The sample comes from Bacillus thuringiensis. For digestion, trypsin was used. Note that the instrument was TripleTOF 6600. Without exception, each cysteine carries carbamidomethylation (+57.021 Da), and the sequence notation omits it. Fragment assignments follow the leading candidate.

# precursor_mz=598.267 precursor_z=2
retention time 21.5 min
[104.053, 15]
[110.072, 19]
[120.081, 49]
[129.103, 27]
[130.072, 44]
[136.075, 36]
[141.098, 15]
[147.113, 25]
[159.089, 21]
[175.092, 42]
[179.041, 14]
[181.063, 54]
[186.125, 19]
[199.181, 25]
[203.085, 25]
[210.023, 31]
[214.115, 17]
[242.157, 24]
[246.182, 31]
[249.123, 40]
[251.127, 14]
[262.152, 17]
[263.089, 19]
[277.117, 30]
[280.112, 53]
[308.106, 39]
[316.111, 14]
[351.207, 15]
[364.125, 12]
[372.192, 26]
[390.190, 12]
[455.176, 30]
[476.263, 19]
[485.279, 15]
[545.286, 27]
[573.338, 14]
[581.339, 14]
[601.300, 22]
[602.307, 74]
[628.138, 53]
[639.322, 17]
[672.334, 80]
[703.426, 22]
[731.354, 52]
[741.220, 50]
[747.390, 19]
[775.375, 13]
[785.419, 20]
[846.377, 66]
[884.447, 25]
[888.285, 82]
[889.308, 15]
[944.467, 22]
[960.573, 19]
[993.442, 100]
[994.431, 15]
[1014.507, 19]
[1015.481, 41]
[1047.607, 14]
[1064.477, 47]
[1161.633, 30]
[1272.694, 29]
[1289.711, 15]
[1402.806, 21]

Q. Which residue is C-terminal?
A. R = arginine.

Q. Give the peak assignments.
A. 262.15 [y2 +SR], 545.29 [y4 +PW], 602.31 [y5 +G], 731.35 [y6 +E], 846.38 [y7 +D], 993.44 [y8 +F], 1064.48 [y9 +A], 203.09 [b2 +MA], 175.09 [a2], 104.05 [immonium M], 120.08 [immonium F]

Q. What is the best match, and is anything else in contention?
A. MAFDEGPWSR (99%)

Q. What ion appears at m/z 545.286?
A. The m/z 545.286 peak is y4, meaning the last 4 residues (PWSR), charge 1+.

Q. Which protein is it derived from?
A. Aldehyde dehydrogenase DhaS (dhaS, A0A0B5NKF8), residues 68 to 77; the same sequence is also encoded elsewhere (other genes: 9).

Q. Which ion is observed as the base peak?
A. What appears at m/z 993.442 is y8, namely the last 8 residues (FDEGPWSR), charge 1+.

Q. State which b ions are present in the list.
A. b2.